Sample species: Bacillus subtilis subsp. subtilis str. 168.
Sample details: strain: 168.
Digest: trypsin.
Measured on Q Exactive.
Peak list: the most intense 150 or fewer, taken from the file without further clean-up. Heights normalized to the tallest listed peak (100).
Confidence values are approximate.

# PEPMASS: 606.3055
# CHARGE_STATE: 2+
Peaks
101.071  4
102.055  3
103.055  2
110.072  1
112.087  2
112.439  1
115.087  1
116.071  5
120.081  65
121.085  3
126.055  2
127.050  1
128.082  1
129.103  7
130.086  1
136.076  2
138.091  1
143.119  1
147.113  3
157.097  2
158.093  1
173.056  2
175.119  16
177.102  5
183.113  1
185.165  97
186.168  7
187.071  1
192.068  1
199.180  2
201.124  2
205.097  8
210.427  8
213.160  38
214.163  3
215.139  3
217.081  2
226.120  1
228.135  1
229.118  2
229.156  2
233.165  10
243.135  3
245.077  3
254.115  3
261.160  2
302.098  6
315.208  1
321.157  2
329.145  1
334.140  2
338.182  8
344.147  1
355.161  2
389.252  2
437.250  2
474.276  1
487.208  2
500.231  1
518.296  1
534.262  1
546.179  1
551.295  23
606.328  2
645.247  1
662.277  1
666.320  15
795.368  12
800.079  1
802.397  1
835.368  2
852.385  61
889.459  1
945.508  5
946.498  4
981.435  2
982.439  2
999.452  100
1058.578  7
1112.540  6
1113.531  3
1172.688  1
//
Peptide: VLFGEDNVYR - 99%
Calculated monoisotopic mass: 1210.5982 Da | Precursor mass error: -1.5 ppm | Share of listed intensity explained: 84% | Backbone bonds with an ion: 9 of 9 | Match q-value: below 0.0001 | Source protein: DNA polymerase III PolC-type (polC, P13267) | Order not fixed by the main ion series: none
Fragment matches: 175.119 -> y1, 338.182 -> y2, 437.250 -> y3, 551.295 -> y4, 666.320 -> y5, 795.368 -> y6, 852.385 -> y7, 999.452 -> y8, 500.231 -> y8^2, 1112.540 -> y9, 213.160 -> b2, 158.093 -> y1-NH3, 321.157 -> y2-NH3, 534.262 -> y4-NH3, 835.368 -> y7-NH3, 981.435 -> y8-H2O, 982.439 -> y8-NH3, 185.165 -> a2, 177.102 -> internal-FG-CO, 187.071 -> internal-GE, 205.097 -> internal-FG, 217.081 -> internal-ED-CO, 233.165 -> internal-LF-CO, 245.077 -> internal-ED, 261.160 -> internal-LF, 302.098 -> internal-GED, 329.145 -> internal-DNV, 334.140 -> internal-FGE, 102.055 -> immonium E, 112.087 -> immonium R-NH3, 120.081 -> immonium F, 136.076 -> immonium Y, 121.085 -> immonium F isotope, 186.168 -> a2 isotope, 214.163 -> b2 isotope